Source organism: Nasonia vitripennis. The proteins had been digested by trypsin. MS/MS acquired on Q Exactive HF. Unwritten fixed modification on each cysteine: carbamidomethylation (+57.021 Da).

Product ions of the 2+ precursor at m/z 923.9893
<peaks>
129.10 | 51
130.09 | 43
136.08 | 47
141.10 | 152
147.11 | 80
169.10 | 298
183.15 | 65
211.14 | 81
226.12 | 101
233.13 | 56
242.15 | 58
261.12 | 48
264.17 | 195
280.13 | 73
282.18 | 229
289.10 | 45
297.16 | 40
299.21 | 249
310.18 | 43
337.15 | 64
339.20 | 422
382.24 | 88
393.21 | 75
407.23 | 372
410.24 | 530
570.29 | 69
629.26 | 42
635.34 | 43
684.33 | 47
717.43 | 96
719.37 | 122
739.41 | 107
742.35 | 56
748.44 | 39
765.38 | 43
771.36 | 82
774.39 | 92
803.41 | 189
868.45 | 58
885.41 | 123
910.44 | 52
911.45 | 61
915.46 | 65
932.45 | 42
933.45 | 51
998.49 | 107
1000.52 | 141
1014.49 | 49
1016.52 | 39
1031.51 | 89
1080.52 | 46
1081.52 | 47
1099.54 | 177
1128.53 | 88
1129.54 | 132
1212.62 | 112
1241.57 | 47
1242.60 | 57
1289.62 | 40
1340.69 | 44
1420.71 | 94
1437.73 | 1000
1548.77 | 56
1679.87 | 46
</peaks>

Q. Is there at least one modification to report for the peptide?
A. No, none.

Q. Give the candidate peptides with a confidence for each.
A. APLQPQLTLNSNYPYK
Assignment confidence: 0.99

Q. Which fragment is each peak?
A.
ion	m/z
y1	147.11
y2	310.18
y3	407.23
y4	570.29
y5	684.33
y6	771.36
y7	885.41
y8	998.49
y9	1099.54
y10	1212.62
y11	1340.69
y12	1437.73
y12++	719.37
b2	169.10
b3	282.18
b4	410.24
b7	748.44
y1-H2O	129.10
y1-NH3	130.09
y9-H2O	1081.52
y12-NH3	1420.71
y13-NH3	1548.77
y13-H2O++	774.39
b3-H2O	264.17
b4-NH3	393.21
a2	141.10
a4	382.24
int. PL-CO	183.15
int. PL	211.14
int. QP	226.12
int. YP-CO	233.13
int. LQ	242.15
int. YP	261.12
int. PLQ	339.20
imm(Y)	136.08
Probably mixed in: AYHEQLSVAEITNACFEPANQM[Oxidation]VK/3 at m/z 922.77, with b6 742.35, y7 803.41, y8 932.45, b10 1128.53